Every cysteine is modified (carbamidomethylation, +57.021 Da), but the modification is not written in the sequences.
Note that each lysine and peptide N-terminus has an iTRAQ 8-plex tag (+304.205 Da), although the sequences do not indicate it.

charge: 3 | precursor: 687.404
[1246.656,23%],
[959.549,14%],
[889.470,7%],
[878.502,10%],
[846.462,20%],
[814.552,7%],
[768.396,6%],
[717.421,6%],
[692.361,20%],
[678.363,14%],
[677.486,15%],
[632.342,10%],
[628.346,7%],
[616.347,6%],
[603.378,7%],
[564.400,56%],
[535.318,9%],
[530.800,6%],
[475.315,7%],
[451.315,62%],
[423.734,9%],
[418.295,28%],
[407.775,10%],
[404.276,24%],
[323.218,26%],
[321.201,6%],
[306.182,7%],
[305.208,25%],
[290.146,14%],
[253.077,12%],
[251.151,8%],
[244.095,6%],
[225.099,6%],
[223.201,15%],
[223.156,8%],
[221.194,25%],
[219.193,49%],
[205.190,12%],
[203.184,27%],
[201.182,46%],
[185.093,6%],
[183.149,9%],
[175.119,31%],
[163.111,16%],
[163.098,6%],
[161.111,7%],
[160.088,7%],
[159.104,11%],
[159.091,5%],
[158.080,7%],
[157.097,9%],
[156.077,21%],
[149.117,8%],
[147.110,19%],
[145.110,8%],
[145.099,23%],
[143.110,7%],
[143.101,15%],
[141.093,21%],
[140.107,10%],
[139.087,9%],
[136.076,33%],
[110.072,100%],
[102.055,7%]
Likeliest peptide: LGQNEITADHIIK - 0.99
Mods: only the fixed ones
Molecular formula: C77[13C]14H154N24[15N]2O27
Monoisotopic mass: 2059.1887 Da
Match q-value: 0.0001
Protein: Beta-1,3-glucan-binding protein (P81182)
Residues: 408-420
Protein's organism: Penaeus vannamei
Peptide ends: one end was not made by the enzyme
Matched peaks:
m/z 451.315: y1
m/z 564.400: y2
m/z 677.486: y3
m/z 814.552: y4
m/z 407.775: y4 2+
m/z 418.295: b1
m/z 475.315: b2
m/z 603.378: b3
m/z 717.421: b4
m/z 846.462: b5
m/z 959.549: b6
m/z 1246.656: b9
m/z 692.361: b10 2+
m/z 102.055: imm E
m/z 110.072: imm H

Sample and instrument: Material from Penaeus vannamei was analysed. Sample conditions: material: hepatopancreas; treatment: white spot syndrome virus infection; time: 12 h post infection. Protease used: trypsin. Mass spectrometer used: Q Exactive HF.